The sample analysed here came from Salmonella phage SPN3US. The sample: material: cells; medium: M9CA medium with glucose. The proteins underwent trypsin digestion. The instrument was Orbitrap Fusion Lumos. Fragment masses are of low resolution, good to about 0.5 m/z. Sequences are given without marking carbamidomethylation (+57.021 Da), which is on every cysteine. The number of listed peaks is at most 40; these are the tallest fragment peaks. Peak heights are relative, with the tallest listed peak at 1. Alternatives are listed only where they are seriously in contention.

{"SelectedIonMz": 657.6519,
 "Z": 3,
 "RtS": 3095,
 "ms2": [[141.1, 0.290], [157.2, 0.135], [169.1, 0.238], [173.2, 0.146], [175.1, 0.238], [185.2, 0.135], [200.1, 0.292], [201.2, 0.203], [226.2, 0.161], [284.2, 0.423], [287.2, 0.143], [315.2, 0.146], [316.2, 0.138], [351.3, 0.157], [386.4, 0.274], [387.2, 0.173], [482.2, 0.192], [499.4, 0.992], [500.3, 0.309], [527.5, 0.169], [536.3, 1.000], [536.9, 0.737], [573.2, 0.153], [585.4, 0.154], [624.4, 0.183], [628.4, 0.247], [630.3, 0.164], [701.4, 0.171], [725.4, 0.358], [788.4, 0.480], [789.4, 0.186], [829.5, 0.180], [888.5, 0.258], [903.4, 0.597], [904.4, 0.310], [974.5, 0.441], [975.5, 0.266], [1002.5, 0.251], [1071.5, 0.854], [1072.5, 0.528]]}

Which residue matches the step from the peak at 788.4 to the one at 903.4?
Taking the difference yields 115.0, in agreement with aspartate (D), residue mass 115.0.

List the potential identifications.
VSQAMIAAGAPADCEPQVR
Confidence: 0.99
Other candidates: -

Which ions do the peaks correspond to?
157.2 y_1-18
169.1 b_2-18
175.1 y_1
287.2 a_3
315.2 b_3
351.3 b_7(2+)
386.4 b_4
482.2 y_4-17
499.4 y_4
500.3 y_4 13C
527.5 y_9-18(2+)
536.3 y_9(2+)
628.4 y_5
630.3 b_6
701.4 b_7
788.4 y_6
789.4 y_6 13C
829.5 b_9
903.4 y_7
904.4 y_7 13C
974.5 y_8
975.5 y_8 13C
1071.5 y_9
1072.5 y_9 13C

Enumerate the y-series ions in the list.
y1, y4, y5, y6, y7, y8 and y9.

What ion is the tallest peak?
m/z: 536.3 | Ion: y_9(2+) | Description: the last 9 residues (PADCEPQVR), charge 2+

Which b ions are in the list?
b3, b4, b6, b7 and b9.

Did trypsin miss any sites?
No, none.